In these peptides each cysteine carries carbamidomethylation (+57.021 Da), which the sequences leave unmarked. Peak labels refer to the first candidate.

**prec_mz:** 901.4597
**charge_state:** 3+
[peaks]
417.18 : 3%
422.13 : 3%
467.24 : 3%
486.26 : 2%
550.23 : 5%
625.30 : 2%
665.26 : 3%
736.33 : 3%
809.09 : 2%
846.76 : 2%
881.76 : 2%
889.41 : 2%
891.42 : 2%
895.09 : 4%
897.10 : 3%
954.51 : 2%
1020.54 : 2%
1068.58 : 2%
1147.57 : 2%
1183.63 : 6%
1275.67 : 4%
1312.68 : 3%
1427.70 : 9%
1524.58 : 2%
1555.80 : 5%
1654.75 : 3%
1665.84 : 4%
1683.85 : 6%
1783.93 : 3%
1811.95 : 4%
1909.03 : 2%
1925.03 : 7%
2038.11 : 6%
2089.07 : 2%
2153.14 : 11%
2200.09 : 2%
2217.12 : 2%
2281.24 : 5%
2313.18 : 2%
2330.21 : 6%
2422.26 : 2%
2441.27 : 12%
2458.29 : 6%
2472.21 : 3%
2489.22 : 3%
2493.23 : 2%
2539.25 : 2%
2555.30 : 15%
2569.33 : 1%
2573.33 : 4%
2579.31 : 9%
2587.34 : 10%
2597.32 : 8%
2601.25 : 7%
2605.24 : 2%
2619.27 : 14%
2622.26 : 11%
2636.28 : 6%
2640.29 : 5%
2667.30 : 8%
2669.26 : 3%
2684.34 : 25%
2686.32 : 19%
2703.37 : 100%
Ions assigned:
y3+	422.13
y4+	550.23
y5+	665.26
y7+	891.42
y9+	1147.57
y10+	1275.67
y17+	2089.07
y18+	2217.12
y19+	2330.21
y20+	2458.29
y21+	2587.34
b4+	486.26
b10+	1183.63
b11+	1312.68
b12+	1427.70
b13+	1555.80
b14+	1683.85
b15+	1811.95
b16+	1925.03
b17+	2038.11
b18+	2153.14
b19+	2281.24
b20+	2441.27
b21+	2555.30
y18-NH3+	2200.09
y19-NH3+	2313.18
y21-H2O+	2569.33
b14-H2O+	1665.84
b16-NH3++	954.51
Leading candidate: DEKLQGK[Trimethyl]INDEDKQKILDKCNE
Confidence in the match: medium, 80%

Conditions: Derived from Homo sapiens. The digest was prepared with Glu-C. Measured on Q Exactive. Multiply charged fragments may be listed at their singly charged m/z, since the data were charge-deconvoluted.